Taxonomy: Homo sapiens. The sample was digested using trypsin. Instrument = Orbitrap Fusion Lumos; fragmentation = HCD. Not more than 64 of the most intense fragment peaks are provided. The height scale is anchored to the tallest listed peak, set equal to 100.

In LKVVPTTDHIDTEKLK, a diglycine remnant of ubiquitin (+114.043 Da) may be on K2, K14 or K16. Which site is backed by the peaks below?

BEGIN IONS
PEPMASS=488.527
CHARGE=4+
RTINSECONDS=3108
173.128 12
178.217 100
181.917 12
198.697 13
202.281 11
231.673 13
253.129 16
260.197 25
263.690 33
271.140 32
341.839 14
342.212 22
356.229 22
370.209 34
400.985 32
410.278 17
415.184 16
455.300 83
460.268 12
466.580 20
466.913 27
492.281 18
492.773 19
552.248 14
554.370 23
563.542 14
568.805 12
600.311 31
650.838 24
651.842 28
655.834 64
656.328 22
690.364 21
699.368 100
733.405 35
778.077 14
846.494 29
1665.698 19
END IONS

The modification must be on K2, not on K14, to fit b3 at 455.300, y12^2+ at 699.368 and y6 at 733.405. The modification must be on K2, not on K16, to fit b3 at 455.300, y12^2+ at 699.368 and y6 at 733.405. It sits on K2: LK[+114.0429]VVPTTDHIDTEKLK.

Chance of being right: 0.99
Assignments:
mz,ion
260.197,y2
342.212,int(K[+114.0429]V)
356.229,b2
415.184,int(PTTD)
455.300,b3
466.580,y12^3+
466.913,y12^3+ 13C
492.281,y8^2+
554.370,b4
600.311,y10^2+
650.838,y11^2+
690.364,y12-H2O^2+
699.368,y12^2+
733.405,y6
846.494,y7